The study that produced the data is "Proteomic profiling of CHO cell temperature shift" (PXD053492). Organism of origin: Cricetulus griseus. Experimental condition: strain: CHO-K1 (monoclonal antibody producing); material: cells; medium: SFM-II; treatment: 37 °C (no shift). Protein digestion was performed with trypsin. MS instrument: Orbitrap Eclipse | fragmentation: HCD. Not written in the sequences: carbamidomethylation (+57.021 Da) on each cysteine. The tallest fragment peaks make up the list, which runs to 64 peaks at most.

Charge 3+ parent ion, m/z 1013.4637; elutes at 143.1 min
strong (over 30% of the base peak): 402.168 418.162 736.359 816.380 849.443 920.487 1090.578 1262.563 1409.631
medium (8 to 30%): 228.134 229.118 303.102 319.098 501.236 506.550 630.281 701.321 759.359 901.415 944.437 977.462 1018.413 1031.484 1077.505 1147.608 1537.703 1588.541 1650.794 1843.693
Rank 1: (+42.01)-M(+15.99)EVVEAAEQLETLQFGSSSQGPAASEER [90%]
Mods: acetylation on the N-terminus and oxidation on M1
Elemental formula: C126H200N34O51S
Matched intensity: 37%
Bonds covered: 10 of 27
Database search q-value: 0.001
Measured neutral mass: 3037.369 Da
Peak labels: 319.098 b2, 418.162 b3, 759.359 y7, 816.380 y8, 944.437 y9, 1031.484 y10, 1262.563 y13, 1409.631 y14, 1537.703 y15, 1650.794 y16